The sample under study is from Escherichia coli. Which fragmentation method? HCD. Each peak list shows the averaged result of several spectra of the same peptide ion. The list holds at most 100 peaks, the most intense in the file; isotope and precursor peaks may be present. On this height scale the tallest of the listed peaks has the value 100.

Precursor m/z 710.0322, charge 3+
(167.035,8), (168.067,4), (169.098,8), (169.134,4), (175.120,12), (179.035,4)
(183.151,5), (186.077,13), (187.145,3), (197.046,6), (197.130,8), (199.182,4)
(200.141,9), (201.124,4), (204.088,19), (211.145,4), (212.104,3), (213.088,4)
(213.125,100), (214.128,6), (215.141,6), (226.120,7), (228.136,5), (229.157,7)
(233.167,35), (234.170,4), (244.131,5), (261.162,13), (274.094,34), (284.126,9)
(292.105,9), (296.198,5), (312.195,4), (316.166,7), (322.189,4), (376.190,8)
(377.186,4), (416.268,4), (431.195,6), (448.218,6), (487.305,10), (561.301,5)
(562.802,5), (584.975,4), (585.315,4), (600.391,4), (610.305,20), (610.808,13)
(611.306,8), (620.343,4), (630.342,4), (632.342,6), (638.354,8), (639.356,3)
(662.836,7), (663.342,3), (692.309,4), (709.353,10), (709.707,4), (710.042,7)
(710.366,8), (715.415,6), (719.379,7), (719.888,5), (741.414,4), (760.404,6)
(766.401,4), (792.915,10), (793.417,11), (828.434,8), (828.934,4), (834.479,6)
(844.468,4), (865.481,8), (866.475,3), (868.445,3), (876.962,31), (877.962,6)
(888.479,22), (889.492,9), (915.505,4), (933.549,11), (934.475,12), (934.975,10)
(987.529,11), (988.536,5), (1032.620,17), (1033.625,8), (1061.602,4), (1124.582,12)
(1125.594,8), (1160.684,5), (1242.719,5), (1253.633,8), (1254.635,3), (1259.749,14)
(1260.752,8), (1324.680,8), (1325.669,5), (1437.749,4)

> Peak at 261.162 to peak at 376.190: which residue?
They sit 115.028 apart, and that matches aspartate (D) (residue mass 115.027).

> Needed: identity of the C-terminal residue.
It is arginine (R).

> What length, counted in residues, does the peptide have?
It has 19 residues.

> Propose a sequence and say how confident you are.
FLDPAFLAEHVQQALASDR
Match confidence: 99%

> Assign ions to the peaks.
233.167 → a2
876.962 → y16(2+)
261.162 → b2
1124.582 → y10
934.475 → y17(2+)
175.120 → y1
987.529 → y9
793.417 → y14(2+) 13C
934.975 → y17(2+) 13C
792.915 → y14(2+)
284.126 → int DPA
710.366 → p(3+) 13C
376.190 → b3
1253.633 → y11
1125.594 → y10 13C
828.434 → y15(2+)
1324.680 → y12
719.379 → y13(2+)
710.042 → p(3+)
662.836 → y12(2+)
316.166 → int PAF
448.218 → y4
431.195 → y4-17
760.404 → y7
632.342 → y6
719.888 → y13(2+) 13C
561.301 → y5
1325.669 → y12 13C
562.802 → y10(2+)
988.536 → y9 13C
828.934 → y15(2+) 13C
584.975 → y16(3+)
585.315 → y16(3+) 13C
234.170 → a2 13C
377.186 → y3
1437.749 → y13
663.342 → y12(2+) 13C
1254.635 → y11 13C
868.445 → y16-17(2+)